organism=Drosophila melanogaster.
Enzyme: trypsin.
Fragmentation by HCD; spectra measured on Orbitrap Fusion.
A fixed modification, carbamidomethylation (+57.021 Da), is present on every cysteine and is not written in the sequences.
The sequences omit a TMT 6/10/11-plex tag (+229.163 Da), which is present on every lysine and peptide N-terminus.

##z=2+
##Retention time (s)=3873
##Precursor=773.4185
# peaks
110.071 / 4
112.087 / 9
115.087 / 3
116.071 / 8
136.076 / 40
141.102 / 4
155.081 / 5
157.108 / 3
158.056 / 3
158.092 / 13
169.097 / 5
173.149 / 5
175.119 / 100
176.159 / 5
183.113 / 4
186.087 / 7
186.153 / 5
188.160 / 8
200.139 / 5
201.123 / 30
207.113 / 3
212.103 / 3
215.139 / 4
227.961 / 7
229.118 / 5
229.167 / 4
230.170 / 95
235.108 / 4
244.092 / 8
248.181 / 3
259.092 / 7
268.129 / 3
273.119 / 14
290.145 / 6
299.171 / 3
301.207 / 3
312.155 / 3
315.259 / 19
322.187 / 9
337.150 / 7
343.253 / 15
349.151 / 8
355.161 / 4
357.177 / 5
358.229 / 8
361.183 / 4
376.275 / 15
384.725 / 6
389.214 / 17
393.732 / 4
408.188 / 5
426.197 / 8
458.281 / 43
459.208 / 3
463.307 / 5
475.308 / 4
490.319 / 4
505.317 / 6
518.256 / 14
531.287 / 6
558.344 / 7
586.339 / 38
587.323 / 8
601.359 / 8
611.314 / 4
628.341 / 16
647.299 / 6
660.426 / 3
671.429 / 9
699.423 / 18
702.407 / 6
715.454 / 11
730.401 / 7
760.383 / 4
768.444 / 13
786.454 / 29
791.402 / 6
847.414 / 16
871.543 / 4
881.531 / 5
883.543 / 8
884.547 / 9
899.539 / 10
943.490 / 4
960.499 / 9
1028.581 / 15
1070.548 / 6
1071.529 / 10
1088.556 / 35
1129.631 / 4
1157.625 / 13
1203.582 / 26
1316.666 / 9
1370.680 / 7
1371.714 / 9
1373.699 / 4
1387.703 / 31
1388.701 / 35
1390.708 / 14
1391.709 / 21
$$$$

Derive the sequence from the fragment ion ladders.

The precursor is at m/z 773.4185, its charge is 2+, and its neutral mass is 1544.822 Da.

With water plus a proton (19.018) as the starting point, the y ladder from the C-terminus reads:
y1 175.119: +156.101 = R
y2 290.145: +115.026 = D
y3 389.214: +99.069 = V
y4 518.256: +129.042 = E
y5 647.299: +129.043 = E
y6 760.383: +113.084 = L/I
y7 847.414: +87.031 = S
y8 960.499: +113.085 = L/I
y9 1088.556: +128.057 = Q
y10 1203.582: +115.026 = D
Subtract the last y ion from the whole peptide (MH+): 342.25 = L/I with the terminal +229.16

b ladder, starting at 1.007 for a proton, read from the N-terminus:
b1 343.253: +342.246 = L/I with the terminal +229.16
b2 458.281: +115.028 = D
b3 586.339: +128.058 = Q
b4 699.423: +113.084 = L/I
b5 786.454: +87.031 = S
b6 899.539: +113.085 = L/I
b7 1028.581: +129.042 = E
b8 1157.625: +129.044 = E
b10 1371.714: +214.089 = perhaps D + V (order unknown)
From the last b ion to the whole peptide (MH+ - H2O): 156.11 = R

Match = IDQISIEEVDR, mass (calc.) = 1544.825 Da. The ladders do not distinguish L from I.

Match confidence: 0.99
Annotation: imm(R-NH3) (112.087), y1-H2O (157.108), y1-NH3 (158.092), y1 (175.119), internal IS-H2O (183.113), internal IS (201.123), internal EV (229.118), tag ion (230.170), internal DQ (244.092), internal EE (259.092), y2-NH3 (273.119), y2 (290.145), a1 (315.259), b1 (343.253), internal DQI (357.177), y3 (389.214), b2 (458.281), internal SIEE (459.208), y4 (518.256), a3 (558.344), b3 (586.339), y5 (647.299), a4 (671.429), b4 (699.423), y6 (760.383), b5-H2O (768.444), b5 (786.454), y7 (847.414), a6 (871.543), b6-H2O (881.531), b6 (899.539), y8 (960.499), b7 (1028.581), y9-H2O (1070.548), y9-NH3 (1071.529), y9 (1088.556), a8 (1129.631), b8 (1157.625), y10 (1203.582), b10 (1371.714)